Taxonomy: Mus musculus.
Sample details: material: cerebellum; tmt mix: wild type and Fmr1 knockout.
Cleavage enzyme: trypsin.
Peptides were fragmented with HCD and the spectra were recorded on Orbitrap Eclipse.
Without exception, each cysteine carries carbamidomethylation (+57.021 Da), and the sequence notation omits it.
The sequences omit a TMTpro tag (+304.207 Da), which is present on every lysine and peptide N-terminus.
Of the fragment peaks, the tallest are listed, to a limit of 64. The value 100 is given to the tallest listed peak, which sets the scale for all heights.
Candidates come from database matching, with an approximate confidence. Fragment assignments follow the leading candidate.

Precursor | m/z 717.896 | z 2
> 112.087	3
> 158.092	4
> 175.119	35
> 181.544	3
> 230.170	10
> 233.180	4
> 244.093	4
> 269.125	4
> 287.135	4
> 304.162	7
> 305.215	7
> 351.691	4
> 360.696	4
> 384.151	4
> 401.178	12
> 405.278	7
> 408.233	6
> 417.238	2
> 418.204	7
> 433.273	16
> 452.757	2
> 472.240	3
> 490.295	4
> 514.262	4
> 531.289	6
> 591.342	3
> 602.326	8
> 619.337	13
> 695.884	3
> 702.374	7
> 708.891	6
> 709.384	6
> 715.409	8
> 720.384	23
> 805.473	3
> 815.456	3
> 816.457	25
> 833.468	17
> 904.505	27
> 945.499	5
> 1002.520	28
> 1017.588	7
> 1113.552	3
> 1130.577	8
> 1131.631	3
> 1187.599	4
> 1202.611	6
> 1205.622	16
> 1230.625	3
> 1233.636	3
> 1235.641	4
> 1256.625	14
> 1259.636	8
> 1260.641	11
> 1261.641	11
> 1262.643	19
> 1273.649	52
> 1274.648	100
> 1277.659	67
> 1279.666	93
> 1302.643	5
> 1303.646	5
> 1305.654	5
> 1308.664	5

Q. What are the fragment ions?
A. 112.087 imm R-NH3, 158.092 y1-NH3, 175.119 y1, 287.135 y2-NH3, 304.162 y2, 305.215 whole tag, 401.178 y3-NH3, 405.278 a1, 418.204 y3, 433.273 b1, 490.295 b2, 514.262 y4-NH3, 531.289 y4, 591.342 a3, 602.326 y5, 619.337 b3, 702.374 b4-H2O, 708.891 prec-H2O²⁺, 709.384 prec-NH3²⁺, 715.409 y6, 720.384 b4, 805.473 a5, 815.456 b5-H2O, 816.457 y7, 833.468 b5, 904.505 b6, 945.499 y8, 1002.520 y9, 1017.588 b7, 1131.631 b8

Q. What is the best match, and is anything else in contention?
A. QGETLALNER, probability 99%

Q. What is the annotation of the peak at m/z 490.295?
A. The annotation at m/z 490.295 is b2, which stands for the first 2 residues (QG), charge 1+.